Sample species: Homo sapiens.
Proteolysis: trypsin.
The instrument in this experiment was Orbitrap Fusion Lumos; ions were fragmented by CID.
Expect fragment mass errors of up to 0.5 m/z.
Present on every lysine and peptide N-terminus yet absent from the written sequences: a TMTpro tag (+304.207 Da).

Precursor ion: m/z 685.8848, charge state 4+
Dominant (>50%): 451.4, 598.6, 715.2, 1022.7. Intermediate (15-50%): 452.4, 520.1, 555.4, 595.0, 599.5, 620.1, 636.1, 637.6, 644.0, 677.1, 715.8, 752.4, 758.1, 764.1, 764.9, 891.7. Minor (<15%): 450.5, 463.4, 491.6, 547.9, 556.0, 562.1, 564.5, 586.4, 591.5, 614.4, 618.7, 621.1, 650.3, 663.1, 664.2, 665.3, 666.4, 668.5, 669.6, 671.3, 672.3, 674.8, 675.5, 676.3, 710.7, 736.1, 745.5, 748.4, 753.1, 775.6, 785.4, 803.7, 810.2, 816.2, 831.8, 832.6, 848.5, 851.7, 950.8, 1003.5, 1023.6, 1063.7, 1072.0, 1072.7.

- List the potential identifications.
  IHEAIIQSPPIDYFDVFK, 0.99

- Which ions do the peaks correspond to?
  451.4 (y1) | 452.4 (y1 13C) | 491.6 (b6^2) | 555.4 (b2) | 598.6 (y2) | 599.5 (y2 13C) | 666.4 (b3-18) | 810.2 (b12^2) | 891.7 (b13^2) | 1022.7 (b15^2) | 1072.0 (b16^2)

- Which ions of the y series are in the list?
  y1 and y2.

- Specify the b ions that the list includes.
  b2, b6, b12, b13, b15 and b16.

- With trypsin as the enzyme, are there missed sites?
  No missed cleavages.

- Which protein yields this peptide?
  Damage-control phosphatase ARMT1 (ARMT1, Q9H993), residues 124 to 141.